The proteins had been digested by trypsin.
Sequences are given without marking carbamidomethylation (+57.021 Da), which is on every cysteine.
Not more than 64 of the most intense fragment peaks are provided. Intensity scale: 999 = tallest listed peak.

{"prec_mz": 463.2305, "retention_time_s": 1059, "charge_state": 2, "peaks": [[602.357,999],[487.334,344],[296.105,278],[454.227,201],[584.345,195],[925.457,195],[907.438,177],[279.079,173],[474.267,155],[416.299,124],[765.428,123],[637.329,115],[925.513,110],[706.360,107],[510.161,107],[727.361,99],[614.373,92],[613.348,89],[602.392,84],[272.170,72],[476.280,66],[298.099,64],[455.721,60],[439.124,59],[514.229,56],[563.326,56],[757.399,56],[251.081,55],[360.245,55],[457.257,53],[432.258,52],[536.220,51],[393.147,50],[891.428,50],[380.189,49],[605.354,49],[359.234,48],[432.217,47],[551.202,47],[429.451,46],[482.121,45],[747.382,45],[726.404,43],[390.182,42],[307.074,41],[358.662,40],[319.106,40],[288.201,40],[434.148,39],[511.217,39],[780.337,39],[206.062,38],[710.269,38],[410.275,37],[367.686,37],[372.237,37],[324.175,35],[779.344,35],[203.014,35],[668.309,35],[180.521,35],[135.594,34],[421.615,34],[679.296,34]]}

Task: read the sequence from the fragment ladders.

The uncharged mass of the precursor at m/z 463.2305 (2+) is 924.446 Da.

y-ion series, C-terminus onward, starting at 19.018 (water plus a proton):
y ion 416.299: +397.281 = an unassigned stretch
y ion 487.334: +71.035 = A
y ion 602.357: +115.023 = D
y ion 765.428: +163.071 = Y
Gap from the last y ion to MH+: 160.03 = C(+57.02)

b-ion series, N-terminus onward, starting at 1.007 (a proton):
b ion 439.124: +438.117 = an unassigned stretch
b ion 510.161: +71.037 = A
b ion 779.344: +269.183 = a mass that would fit L/I + R
From the last b ion to the whole peptide (MH+ - H2O): 128.10 = K

Combined: CYDA[gap 269.183]K. These steps give only the mass of each gap.

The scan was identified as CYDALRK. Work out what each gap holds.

- LR: calculated 269.185, observed 269.183
Calculated mass 924.449 Da; observed 924.446 Da.

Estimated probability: 0.99
Interpreted peaks:
296.105 → a2
390.182 → b6^2
416.299 → y3
439.124 → b3
454.227 → parent-18^2
487.334 → y4
510.161 → b4
584.345 → y5-18
602.357 → y5
765.428 → y6
779.344 → b6
925.457 → parent